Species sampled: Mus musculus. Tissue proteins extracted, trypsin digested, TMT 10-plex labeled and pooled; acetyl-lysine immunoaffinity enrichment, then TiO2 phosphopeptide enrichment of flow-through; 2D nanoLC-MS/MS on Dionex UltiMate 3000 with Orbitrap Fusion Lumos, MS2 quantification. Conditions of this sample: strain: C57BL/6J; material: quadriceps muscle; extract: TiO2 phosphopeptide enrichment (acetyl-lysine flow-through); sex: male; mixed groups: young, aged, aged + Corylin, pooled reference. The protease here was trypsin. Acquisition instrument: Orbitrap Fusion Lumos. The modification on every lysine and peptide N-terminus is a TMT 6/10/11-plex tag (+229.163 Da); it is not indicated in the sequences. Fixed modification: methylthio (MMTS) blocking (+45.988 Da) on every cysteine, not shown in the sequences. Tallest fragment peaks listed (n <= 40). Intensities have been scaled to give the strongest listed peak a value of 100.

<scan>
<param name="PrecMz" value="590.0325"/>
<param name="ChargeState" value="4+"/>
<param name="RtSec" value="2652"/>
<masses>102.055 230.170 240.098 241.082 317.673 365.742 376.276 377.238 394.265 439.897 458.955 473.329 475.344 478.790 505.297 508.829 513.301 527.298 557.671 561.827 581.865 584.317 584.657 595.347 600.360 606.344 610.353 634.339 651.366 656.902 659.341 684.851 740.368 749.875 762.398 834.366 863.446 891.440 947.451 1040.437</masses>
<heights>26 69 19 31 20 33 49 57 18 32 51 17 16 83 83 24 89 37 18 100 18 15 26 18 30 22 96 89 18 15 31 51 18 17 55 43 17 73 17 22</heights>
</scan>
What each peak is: y1 +K (376.276), y4++ +PTR (365.742), y6++ +PE (478.790), y9++ +PPS[Phospho] (659.341), y9+++ (439.897), b1 +F (377.238), b2 +Q (505.297), b3 +E (634.339), b4 +Q (762.398), b5 +E (891.440), b6 +C (1040.437), y7-H3PO4++ (513.301), y8-H3PO4++ (561.827), y9-H3PO4++ (610.353), y10-H3PO4++ (684.851), a3 (606.344), a5 (863.446), Imm-E (102.055), tag ion (230.170)
Best candidate: FQEQECPPS[Phospho]PEPTRK (0.99)
PTMs: phosphorylation on S9
Precursor mass error: +0.4 ppm
Source protein: Ras-related protein R-Ras2 (Rras2, P62071)
Residues: 178-192
Taxon: Mus musculus
Observed mass: 2356.101 Da